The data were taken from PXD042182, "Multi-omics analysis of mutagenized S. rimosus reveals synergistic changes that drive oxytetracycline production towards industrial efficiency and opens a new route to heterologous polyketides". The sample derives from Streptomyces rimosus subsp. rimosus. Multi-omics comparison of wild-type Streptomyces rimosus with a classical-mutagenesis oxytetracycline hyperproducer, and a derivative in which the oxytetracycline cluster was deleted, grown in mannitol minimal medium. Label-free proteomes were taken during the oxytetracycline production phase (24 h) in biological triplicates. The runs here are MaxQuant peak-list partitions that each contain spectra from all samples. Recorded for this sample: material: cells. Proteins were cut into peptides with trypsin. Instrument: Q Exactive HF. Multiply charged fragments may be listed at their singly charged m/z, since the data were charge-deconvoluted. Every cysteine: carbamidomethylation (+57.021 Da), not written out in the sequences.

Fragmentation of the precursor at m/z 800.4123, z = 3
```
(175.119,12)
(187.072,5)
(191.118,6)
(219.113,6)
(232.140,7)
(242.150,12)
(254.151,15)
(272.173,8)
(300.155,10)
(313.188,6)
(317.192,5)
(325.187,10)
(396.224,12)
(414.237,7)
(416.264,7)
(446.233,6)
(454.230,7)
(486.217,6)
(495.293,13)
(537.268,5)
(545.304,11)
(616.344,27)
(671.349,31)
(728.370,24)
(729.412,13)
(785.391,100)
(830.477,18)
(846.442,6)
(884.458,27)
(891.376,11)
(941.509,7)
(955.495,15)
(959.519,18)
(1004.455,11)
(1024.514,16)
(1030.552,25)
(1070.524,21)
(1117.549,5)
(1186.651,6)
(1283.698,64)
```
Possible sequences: {"AAVATVFDALADALDAVGGPGAEAAR": "near certain, 99%"}
Molecular formula: C104H167N29O36
Monoisotopic mass: 2398.2129 Da
Precursor mass error: +0.9 ppm
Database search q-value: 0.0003
Protein's organism: Streptomyces rimosus
Order not fixed by the main ion series: A1-V3, V6-A9, D12-L14, P20-A22
Ion assignments: 785.391 (y9), 671.349 (y7), 884.458 (y10), 1030.552 (b11), 728.370 (y8), 1070.524 (y12), 959.519 (b10), 955.495 (y11), 495.293 (b6-H2O), 175.119 (y1), 242.150 (b3), 396.224 (b5-H2O), 300.155 (int. DAL), 414.237 (b5), 941.509 (b10-H2O), 846.442 (b9), 446.233 (y4), 313.188 (b4), 187.072 (int. DA), 317.192 (y3)